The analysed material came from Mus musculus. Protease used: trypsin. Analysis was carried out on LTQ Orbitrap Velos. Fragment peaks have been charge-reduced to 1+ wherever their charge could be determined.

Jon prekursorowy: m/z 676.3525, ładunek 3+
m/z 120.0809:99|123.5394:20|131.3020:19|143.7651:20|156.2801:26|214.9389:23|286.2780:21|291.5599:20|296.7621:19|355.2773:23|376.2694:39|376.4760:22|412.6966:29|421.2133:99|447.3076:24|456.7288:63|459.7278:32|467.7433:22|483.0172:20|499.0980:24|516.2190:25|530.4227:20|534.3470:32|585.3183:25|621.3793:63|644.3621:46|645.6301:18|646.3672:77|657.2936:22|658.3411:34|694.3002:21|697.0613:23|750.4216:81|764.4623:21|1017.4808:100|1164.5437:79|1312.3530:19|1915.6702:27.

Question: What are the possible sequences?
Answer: [+229.1629]-QWNNC[+71.0371]AFLESSAK[+229.1629]
P(correct): 0.99

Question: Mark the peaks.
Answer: 120.0809 = immonium F, 376.2694 = y1, 447.3076 = y2, 534.3470 = y3, 621.3793 = y4, 658.3411 = b3, 750.4216 = y5, 1017.4808 = b6, 1164.5437 = b7

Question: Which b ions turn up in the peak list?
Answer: b3, b6 and b7.